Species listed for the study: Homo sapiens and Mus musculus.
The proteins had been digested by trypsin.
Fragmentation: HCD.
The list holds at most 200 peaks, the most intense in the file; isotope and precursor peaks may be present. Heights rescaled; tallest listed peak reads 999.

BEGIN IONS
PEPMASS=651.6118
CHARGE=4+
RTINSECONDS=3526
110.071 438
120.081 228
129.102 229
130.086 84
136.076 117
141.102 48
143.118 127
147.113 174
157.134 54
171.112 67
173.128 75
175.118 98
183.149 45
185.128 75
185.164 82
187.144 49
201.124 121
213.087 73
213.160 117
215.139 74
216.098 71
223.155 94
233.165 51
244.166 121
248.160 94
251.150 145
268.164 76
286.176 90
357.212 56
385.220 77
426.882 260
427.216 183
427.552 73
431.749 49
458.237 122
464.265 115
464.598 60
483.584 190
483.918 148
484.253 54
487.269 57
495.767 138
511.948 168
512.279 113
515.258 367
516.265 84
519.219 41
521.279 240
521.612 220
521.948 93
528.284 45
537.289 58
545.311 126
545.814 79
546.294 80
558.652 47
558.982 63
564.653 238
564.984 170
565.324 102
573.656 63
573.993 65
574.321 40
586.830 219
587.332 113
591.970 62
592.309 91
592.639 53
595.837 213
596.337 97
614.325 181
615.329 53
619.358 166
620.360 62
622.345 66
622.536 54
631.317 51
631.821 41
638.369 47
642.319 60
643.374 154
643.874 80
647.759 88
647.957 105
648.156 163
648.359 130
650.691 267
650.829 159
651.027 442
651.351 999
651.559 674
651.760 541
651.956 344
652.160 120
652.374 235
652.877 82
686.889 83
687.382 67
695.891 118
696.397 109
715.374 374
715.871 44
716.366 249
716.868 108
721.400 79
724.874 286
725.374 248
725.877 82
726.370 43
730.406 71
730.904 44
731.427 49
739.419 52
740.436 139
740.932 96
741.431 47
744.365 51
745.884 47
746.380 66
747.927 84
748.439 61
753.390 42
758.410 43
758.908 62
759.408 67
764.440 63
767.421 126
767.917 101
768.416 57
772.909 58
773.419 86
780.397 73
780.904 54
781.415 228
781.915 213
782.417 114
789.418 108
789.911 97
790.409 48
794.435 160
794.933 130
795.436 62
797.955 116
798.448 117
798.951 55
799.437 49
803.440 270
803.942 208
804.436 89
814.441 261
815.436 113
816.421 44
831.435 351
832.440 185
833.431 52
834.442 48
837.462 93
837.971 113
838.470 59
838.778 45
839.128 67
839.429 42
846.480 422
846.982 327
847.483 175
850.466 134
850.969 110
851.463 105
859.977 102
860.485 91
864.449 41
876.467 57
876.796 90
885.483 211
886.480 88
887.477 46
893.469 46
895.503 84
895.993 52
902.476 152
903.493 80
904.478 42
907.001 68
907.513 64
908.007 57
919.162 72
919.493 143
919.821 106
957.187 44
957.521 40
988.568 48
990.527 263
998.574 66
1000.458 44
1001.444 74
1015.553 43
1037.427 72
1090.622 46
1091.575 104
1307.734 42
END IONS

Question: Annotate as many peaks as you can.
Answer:
ion	m/z
y1+	175.118
y4+	458.237
y5+	515.258
y6+	614.325
y7+	715.374
y8+	814.441
y9+	885.483
y10+	998.574
b8++	431.749
b10++	545.311
b11++	595.837
b13++	695.891
b13+++	464.265
b14++	739.419
b15++	803.440
b16++	859.977
b16+++	573.656
b17++	895.503
b23+++	767.421
b11-H2O++	586.830
b12-H2O++	643.374
b13-H2O++	686.889
b13-NH3++	687.382
b14-H2O++	730.406
b15-H2O++	794.435
int VTVG	357.212
Imm-H	110.071
b13+++ isotope	464.598
y5+ isotope	516.265
b10++ isotope	545.814
b16+++ isotope	573.993
b11-H2O++ isotope	587.332
b11++ isotope	596.337
y6+ isotope	615.329
b12-H2O++ isotope	643.874
b13++ isotope	696.397
b14-H2O++ isotope	730.904
b15-H2O++ isotope	794.933
b15-H2O++ 2nd isotope	795.436
b15++ isotope	803.942
b16++ isotope	860.485
y9+ isotope	886.480
y9+ 2nd isotope	887.477

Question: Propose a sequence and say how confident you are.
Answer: RAVLAHVDVQTLSSQLAVTVGPGER
Match confidence: 99%
Could also be: none

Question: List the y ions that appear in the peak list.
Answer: y1, y4, y5, y6, y7, y8, y9 and y10.

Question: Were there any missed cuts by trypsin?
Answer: 1; cleavage was missed after R1.